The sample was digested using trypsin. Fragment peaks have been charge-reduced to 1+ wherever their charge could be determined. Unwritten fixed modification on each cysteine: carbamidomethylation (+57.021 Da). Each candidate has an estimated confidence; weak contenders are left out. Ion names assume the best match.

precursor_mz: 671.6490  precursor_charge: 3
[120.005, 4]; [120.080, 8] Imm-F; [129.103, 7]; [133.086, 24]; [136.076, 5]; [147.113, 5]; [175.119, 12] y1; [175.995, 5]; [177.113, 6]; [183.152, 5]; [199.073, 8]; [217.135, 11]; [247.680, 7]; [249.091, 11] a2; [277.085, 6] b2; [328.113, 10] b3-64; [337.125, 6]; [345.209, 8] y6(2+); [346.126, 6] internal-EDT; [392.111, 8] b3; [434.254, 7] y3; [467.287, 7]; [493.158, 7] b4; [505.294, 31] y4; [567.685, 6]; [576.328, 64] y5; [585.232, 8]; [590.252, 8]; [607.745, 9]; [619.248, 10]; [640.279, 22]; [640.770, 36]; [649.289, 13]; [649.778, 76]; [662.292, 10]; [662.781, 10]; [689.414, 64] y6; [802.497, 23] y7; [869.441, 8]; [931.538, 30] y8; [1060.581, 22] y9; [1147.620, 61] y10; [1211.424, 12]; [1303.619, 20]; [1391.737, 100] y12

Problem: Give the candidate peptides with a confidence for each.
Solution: M[+15.9949]EDTEPFSEELLAAMKR
Probability correct: 99%

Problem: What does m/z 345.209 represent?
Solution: m/z 345.209 corresponds to y6(2+), i.e. the last 6 residues (LAAMKR), charge 2+.

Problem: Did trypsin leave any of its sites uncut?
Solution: The missed-cleavage count is 1, with no cut after K16.

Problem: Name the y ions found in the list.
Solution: y1, y3, y4, y5, y6, y7, y8, y9, y10 and y12.